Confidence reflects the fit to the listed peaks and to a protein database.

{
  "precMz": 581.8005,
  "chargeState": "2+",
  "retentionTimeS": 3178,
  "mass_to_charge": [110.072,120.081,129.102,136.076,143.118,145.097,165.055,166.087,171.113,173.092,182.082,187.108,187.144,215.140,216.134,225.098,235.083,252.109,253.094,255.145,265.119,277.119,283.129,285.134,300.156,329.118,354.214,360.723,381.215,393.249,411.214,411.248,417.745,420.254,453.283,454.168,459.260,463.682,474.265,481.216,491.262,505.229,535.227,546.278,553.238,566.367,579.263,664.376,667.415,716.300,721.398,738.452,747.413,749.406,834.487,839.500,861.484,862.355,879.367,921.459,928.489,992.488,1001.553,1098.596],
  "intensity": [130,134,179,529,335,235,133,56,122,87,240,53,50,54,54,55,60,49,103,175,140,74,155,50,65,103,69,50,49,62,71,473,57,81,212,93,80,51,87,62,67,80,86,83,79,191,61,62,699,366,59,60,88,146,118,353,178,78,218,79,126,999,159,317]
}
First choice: AVADKVHLM(ox)Y
Est. probability: 99%
Next best: nothing close
PTMs: oxidation on M9; Formula: C52H83N13O15S; Monoisotopic mass: 1161.5852 Da; Taxon: Homo sapiens; Precursor neutral mass: 1161.586 Da; Residues whose order the peaks leave open: D4-V6
Matched peaks:
- 992.488: y_8+
- 136.076: Y immonium
- 143.118: a_2+
- 182.082: y_1+
- 265.119: y_2-CH4SO+
- 110.072: H immonium
- 928.489: y_8-CH4SO+
- 171.113: b_2+
- 834.487: b_8+
- 329.118: y_2+
- 546.278: y_9++
- 921.459: y_7+
- 491.262: b_9++
- 579.263: y_4+
- 721.398: b_7+
- 417.745: b_8++
Likely co-fragmented peptide: NHDSVYYTY [z=2] - b_2+ 252.109, y_2+ 283.129, b_4+ 454.168, b_5+ 553.238, b_6+ 716.300, b_7+ 879.367

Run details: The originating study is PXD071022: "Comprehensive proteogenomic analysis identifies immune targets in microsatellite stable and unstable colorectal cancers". The biological source of the sample is Homo sapiens. Experimental condition: material: primary tumor tissue (colon); clinical group: colorectal adenocarcinoma; extract: HLA class I peptides (W6/32 immunoprecipitation). The experiment did not involve protease digestion of the sample. Spectra from Orbitrap Ascend.